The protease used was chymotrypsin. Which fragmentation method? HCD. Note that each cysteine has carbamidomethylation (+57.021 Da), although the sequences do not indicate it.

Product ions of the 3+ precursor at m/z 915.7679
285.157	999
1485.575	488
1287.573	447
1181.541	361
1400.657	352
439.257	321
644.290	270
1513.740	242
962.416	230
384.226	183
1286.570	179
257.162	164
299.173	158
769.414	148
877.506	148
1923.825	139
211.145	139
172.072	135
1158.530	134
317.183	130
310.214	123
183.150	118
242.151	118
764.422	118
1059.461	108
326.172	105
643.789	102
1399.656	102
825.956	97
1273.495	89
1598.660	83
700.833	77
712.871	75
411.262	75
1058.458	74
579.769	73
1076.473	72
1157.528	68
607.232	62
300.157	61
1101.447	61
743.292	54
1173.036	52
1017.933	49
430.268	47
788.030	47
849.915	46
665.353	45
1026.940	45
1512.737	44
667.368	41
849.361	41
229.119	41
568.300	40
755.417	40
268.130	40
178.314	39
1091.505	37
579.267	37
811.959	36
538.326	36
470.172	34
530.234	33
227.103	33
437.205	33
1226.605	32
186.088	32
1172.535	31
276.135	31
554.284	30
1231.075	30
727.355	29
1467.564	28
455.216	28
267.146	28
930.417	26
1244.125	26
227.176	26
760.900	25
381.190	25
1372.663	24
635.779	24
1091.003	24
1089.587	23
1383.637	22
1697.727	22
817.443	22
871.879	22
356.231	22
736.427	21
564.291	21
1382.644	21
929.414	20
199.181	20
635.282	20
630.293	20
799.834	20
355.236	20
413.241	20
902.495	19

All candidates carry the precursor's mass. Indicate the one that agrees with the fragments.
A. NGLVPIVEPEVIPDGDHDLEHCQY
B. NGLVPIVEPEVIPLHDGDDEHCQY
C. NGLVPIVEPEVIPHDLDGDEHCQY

Answer: A

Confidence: 99%
Fragment matches: 285.157 -> b3, 1485.575 -> y12, 1181.541 -> y20²⁺, 439.257 -> internal PIVE, 962.416 -> y16²⁺, 384.226 -> b4, 257.162 -> a3, 1923.825 -> y16, 172.072 -> b2, 310.214 -> internal LVP, 326.172 -> internal VEP, 1273.495 -> y10, 1598.660 -> y13, 1076.473 -> y18²⁺, 607.232 -> y4, 1101.447 -> y8, 743.292 -> y12²⁺, 1173.036 -> y20-NH3²⁺, 1017.933 -> y17-H2O²⁺, 665.353 -> internal PIVEPE, 1026.940 -> y17²⁺, 849.361 -> y6, 268.130 -> b3-NH3, 470.172 -> y3, 1172.535 -> y20-H2O²⁺, 1231.075 -> y21²⁺, 1467.564 -> y12-H2O, 455.216 -> internal VEPE, 267.146 -> b3-H2O, 1697.727 -> y14, 356.231 -> a4, 799.834 -> y13²⁺, 902.495 -> b9-NH3